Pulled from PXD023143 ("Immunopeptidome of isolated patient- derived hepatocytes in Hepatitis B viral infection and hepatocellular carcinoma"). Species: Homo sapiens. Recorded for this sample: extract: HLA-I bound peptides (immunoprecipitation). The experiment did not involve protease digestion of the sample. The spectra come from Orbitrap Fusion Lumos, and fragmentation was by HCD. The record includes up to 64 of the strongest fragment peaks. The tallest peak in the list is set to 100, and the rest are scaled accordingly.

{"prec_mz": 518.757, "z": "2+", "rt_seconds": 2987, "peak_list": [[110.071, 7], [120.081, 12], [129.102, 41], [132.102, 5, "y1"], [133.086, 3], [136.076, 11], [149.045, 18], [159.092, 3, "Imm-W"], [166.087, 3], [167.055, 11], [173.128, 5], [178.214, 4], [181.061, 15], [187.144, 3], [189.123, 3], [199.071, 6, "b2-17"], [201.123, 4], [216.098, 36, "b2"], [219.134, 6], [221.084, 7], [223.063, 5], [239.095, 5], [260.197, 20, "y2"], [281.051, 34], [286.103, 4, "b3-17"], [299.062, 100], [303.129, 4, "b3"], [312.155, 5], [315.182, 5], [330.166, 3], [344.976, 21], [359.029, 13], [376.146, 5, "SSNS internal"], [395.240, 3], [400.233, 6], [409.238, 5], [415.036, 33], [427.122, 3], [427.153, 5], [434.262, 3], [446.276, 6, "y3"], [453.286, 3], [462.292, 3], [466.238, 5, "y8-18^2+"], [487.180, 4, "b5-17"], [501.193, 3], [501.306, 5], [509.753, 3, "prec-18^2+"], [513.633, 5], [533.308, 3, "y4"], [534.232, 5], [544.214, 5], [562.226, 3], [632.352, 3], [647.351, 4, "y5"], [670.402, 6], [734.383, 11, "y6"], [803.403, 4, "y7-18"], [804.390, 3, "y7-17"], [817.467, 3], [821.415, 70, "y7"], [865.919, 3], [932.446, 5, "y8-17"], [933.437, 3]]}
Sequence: SQSSNSWKI
Match probability: 0.99
Mods: none; Monoisotopic mass: 1035.4985 Da; Intensity explained: 31%; Cleavages seen: 7 of 8; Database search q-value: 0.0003; Observed mass: 1035.499 Da; Order not fixed by the main ion series: S1-Q2